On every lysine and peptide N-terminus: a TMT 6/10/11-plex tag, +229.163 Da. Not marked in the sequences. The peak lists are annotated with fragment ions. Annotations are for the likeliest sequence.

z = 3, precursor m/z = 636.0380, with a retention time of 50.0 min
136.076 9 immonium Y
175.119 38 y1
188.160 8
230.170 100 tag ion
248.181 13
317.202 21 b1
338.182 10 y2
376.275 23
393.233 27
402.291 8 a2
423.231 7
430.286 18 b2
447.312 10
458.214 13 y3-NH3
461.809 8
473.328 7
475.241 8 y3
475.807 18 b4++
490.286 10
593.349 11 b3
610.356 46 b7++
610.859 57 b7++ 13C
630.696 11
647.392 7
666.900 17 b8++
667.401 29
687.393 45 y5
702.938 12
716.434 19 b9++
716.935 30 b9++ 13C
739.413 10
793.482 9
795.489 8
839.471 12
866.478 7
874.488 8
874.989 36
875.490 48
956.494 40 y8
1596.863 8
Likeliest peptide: SIYKPGDLVHYR (99%)
Modifications: only the fixed ones
Molecular formula: C83[13C]8H142N20[15N]2O22
Monoisotopic mass: 1905.0878 Da
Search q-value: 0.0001
Protein match: TEP1-F (Tep3, Q9NFV6)
Protein's organism: Drosophila melanogaster
Precursor neutral mass: 1905.092 Da

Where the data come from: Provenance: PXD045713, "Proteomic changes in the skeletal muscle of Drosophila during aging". Sampled organism(s): Drosophila melanogaster. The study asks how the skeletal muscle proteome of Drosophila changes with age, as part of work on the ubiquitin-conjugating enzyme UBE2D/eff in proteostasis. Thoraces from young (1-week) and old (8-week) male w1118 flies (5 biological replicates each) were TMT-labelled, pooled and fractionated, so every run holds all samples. Experimental condition: run type: fraction series; strain: w1118; material: thorax (skeletal muscle), male; mixed conditions: age 1 week and 8 weeks; fraction: 6. Protease: trypsin. For these measurements the instrument was Orbitrap Fusion and fragmentation was done by HCD.